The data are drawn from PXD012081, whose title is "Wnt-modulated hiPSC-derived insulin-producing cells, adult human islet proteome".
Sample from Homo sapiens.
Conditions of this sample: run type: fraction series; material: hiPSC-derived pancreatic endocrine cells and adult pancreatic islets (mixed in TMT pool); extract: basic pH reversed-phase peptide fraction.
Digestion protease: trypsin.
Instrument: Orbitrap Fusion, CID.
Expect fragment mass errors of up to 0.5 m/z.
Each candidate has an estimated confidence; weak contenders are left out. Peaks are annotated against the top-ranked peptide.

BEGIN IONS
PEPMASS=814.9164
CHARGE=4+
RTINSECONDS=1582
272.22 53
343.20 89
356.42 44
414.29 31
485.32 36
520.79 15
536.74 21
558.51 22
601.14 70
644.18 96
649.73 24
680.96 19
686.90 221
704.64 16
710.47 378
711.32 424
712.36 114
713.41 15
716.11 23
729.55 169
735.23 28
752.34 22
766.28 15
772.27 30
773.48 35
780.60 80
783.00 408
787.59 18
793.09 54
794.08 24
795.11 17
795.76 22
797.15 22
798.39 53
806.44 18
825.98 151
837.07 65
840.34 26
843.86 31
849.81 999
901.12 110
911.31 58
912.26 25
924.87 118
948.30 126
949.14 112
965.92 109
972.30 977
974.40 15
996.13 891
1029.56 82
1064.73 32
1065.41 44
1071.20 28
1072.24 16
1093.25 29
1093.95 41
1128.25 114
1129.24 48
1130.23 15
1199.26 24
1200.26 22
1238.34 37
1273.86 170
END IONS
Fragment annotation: 272.22 y2 +PR, 343.20 y3 +A, 414.29 y4 +A, 485.32 y5 +A, 711.32 y7 +PE, 911.31 y9 +EA, 1128.25 y11 +GC[Carbamidomethyl], 793.09 y15^2, 849.81 y16^2 +L, 780.60 b12^2, 837.07 b13^2 +L, 901.12 b14^2 +Q, 965.92 b15^2 +E, 644.18 b15^3, 1029.56 b16^2 +Q, 686.90 b16^3, 710.47 b17^3 +A, 729.55 b18^3 +G, 783.00 b19^3 +C[Carbamidomethyl], 1238.34 b20^2 +E, 825.98 b20^3, 1273.86 b21^2 +A, 924.87 b23^3 +PE, 972.30 b25^3 +AA, 996.13 b26^3 +A, 840.34 y16-18^2, 712.36 y7 isotope, 912.26 y9 isotope, 1129.24 y11 isotope
Peptide candidates: {"[TMT6plex]-K[TMT6plex]RGEAASGSGAELQEQAGC[Carbamidomethyl]EAPEAAAPR": "99%"}
Molecular formula: C128[13C]8H224N40[15N]2O48S
Precursor mass error: +1.7 ppm
Precursor neutral mass: 3255.636 Da
Order not fixed by the main ion series: K1-E12, P22-E23, P27-R28